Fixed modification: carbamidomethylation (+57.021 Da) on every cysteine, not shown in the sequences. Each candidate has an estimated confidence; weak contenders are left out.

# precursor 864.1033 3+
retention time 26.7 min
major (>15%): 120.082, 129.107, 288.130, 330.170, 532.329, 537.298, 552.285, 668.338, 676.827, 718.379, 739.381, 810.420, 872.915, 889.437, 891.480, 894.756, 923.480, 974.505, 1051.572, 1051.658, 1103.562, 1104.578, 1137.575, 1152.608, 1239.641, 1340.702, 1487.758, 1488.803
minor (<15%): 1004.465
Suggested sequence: VRYLGEQQEFTSTQLAAMYINK
Confidence: 99%
Modifications: none | Formula: C115H180N30O36S | Monoisotopic mass: 2589.2897 Da | Mass error: -0.6 ppm | Bond coverage: 13 of 21 | Measured neutral mass: 2589.288 Da | Order taken from the database: V1-L4, G5-E6, Q14-L15, Y19-K22
What each peak is:
120.082  immonium F
532.329  b4
537.298  y4
552.285  b9++
668.338  y5
718.379  b6
739.381  y6
810.420  y7
872.915  y15++
974.505  b8
1051.572  y9
1103.562  b9
1152.608  y10
1239.641  y11
1340.702  y12
1487.758  y13

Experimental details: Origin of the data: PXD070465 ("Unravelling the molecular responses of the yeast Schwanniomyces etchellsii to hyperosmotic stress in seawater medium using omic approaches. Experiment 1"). Sample details: organism: Schwanniomyces etchellsii; strain: CECT 11406; material: yeast cells. The digest was prepared with trypsin. Acquired on TripleTOF 6600+.